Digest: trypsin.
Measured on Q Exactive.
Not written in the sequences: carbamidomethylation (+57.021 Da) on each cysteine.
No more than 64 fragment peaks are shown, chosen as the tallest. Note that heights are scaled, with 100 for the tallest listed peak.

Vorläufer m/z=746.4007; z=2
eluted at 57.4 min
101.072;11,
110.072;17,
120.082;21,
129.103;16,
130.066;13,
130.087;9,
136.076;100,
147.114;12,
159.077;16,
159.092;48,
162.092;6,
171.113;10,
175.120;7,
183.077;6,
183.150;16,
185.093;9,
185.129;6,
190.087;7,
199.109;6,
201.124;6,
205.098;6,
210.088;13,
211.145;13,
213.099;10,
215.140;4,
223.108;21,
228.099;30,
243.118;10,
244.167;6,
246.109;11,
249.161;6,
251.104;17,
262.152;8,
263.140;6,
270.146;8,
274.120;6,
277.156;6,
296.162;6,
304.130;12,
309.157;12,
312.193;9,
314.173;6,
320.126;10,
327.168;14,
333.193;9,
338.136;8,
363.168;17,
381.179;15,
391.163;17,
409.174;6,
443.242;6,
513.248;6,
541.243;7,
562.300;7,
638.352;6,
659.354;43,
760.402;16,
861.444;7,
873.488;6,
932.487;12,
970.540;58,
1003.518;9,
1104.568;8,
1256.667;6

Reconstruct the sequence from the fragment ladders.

The precursor at m/z 746.4007, charge 2+, has a neutral mass of 1490.787 Da.

y ions, from the C-terminus, starting at water plus a proton (19.018):
y1 147.114: +128.096 = K
y2 333.193: +186.079 = W
y4 562.300: +229.107 = a gap consistent with Q + T
y5 659.354: +97.054 = P
y6 760.402: +101.048 = T
y7 873.488: +113.086 = L/I
y8 970.540: +97.052 = P
Subtracting the last y ion from MH+: 521.25 = a gap of unknown composition

b series | from N-terminus | start H+ (1.007):
b2 159.077: +158.070 = a gap consistent with A + S, or G + T
b3 246.109: +87.032 = S
b4 409.174: +163.065 = Y

Across the two ladders, b 409.174 to the complement of y 970.540: 113.09 = L/I

Partial sequence: (158.070 Da)SYLPLTP(229.107 Da)WK. L = Leu or Ile.

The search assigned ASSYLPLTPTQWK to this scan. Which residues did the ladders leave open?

158.070 = AS (calculated 158.069)
229.107 = TQ (calculated 229.106)
The whole peptide comes to 1490.777 Da, against 1490.787 measured.

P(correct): 99%
Peak identities: 147.114 y1 | 333.193 y2 | 562.300 y4 | 659.354 y5 | 760.402 y6 | 873.488 y7 | 970.540 y8 | 159.077 b2 | 246.109 b3 | 409.174 b4 | 129.103 y1-18 | 130.087 y1-17 | 443.242 y3-18 | 228.099 b3-18 | 391.163 b4-18 | 381.179 a4 | 171.113 internal TP-28 | 183.150 internal LP-28 | 199.109 internal TP | 211.145 internal LP | 215.140 internal LT | 223.108 internal SY-28 | 249.161 internal YL-28 | 251.104 internal SY | 277.156 internal YL | 309.157 internal PTQ-18 | 312.193 internal PLT | 320.126 internal SSY-18 | 327.168 internal PTQ | 338.136 internal SSY | 513.248 internal PTQW | 638.352 internal PLTPTQ | 101.072 imm(Q) | 136.076 imm(Y) | 159.092 imm(W)